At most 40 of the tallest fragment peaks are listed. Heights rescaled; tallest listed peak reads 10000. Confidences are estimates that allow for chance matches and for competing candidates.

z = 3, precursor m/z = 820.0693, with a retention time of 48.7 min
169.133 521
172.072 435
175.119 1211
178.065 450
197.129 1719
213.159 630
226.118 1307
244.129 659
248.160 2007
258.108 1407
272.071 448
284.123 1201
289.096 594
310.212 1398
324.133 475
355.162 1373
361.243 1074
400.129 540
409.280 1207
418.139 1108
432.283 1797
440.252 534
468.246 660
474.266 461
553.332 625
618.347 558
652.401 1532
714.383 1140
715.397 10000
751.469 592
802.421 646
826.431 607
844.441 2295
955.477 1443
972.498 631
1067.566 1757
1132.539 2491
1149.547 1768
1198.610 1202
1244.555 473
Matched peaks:
248.160: y2 +TK
361.243: y3 +L
432.283: y4 +A
618.347: y6 +AN(deam)
715.397: y7 +P
844.441: y8 +E
972.498: y9 +Q
1132.539: y10 +C(cam)
244.129: b2 +DK
440.252: b4 +PV
553.332: b5 +I
652.401: b6 +V
751.469: b7 +V
1067.566: b11
1198.610: b12 +M
826.431: y8-H2O
955.477: y9-NH3
226.118: b2-H2O
169.133: internal PV-CO
197.129: internal PV
213.159: internal VI
258.108: internal QE
284.123: internal PAN(deam)
289.096: internal QC(cam)
310.212: internal PVI
355.162: internal QEP
400.129: internal C(cam)QE-H2O
409.280: internal PVIV
418.139: internal C(cam)QE
468.246: internal PAN(deam)AL
Suggested sequence: DKPVIVVDGSGMQC(cam)QEPAN(deam)ALTK (0.98)
PTMs: carbamidomethylation on C14 and deamidation on N19; Error: -0.8 ppm; Intensity explained: 85%; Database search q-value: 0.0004; Protein's organism: Escherichia coli

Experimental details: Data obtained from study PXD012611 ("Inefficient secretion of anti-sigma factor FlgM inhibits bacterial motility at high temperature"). The material is from Escherichia coli. Recorded for this sample: run type: fraction series; material: cells; pool: peptides of all growth temperatures (37°C and 42°C); extract: high pH reversed-phase peptide fraction. Enzyme: trypsin. These spectra were measured on Q Exactive.